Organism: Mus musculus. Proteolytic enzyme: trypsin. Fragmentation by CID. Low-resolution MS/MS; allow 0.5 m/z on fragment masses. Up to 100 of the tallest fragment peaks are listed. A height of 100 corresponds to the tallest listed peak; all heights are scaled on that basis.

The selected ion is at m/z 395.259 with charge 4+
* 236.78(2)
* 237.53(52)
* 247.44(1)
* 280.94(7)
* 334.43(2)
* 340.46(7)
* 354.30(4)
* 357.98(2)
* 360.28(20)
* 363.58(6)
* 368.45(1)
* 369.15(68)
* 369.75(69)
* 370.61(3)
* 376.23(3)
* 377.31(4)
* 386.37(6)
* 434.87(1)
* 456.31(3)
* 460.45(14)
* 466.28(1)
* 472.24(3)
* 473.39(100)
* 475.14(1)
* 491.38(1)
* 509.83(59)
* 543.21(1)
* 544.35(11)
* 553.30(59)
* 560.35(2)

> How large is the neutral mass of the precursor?
1577.007 Da [(m/z − 1.00728) × 4].

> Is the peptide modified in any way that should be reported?
Yes, it bears a TMT 6/10/11-plex tag on the N-terminus and a TMT 6/10/11-plex tag on K10.

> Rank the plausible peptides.
(tmt)-VHLIVQVSPK(tmt)
Reliability: confident

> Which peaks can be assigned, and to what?
473.39 y(2); 509.83 b(7)^2; 553.30 b(8)^2; 460.45 b(6)^2; 544.35 b(8)-H2O^2; 376.23 y(1); 456.31 y(2)-NH3; 560.35 y(3)